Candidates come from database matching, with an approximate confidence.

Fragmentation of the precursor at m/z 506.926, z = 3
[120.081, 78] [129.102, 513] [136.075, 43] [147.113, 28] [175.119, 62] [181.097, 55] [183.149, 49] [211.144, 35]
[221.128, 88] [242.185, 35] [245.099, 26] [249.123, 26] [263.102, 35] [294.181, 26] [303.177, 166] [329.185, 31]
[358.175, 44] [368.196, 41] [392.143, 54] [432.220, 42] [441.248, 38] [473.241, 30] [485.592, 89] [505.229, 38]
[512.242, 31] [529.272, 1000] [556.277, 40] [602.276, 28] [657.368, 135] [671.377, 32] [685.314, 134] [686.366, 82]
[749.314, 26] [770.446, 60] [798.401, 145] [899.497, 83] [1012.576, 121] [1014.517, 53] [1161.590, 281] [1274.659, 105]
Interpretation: M[Oxidation]PLFDELKPEQR
Confidence in the match: secure
Monoisotopic mass: 1517.7548 Da
Explained intensity: 77%
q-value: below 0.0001
Species: Sordaria macrospora
Measured neutral mass: 1517.756 Da
Residues whose order the peaks leave open: none
Peak assignments: 529.272 (y4); 1161.590 (y9); 303.177 (y2); 798.401 (b7-CH4SO); 657.368 (y5); 685.314 (b6-CH4SO); 1274.659 (y10); 485.592 (precursor-CH4SO 3+); 899.497 (y7); 686.366 (y11 2+); 120.081 (immonium F); 175.119 (y1); 770.446 (y6); 181.097 (b2-CH4SO); 392.143 (int(FDE)); 1014.517 (y8); 183.149 (int(PL-CO)); 358.175 (b3); 432.220 (y3); 556.277 (b5-CH4SO); 441.248 (y7-H2O 2+); 505.229 (int(LFDE)); 211.144 (int(PL)); 242.185 (int(LK)); 263.102 (int(FD)); 512.242 (y4-NH3); 329.185 (y5 2+); 473.241 (int(PLFD)); 245.099 (b2); 749.314 (b6); 294.181 (b3-CH4SO)

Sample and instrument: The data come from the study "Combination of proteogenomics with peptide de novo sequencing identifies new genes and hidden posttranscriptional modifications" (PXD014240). Source species: Sordaria macrospora. Experimental condition: strain: R19027 (wild type); genotype: wild type; genome: PRJNA391581; material: mycelium; time: 7 days; medium: BMM liquid medium; method: trypsin digestion, pH 8. Enzyme used for proteolysis: trypsin.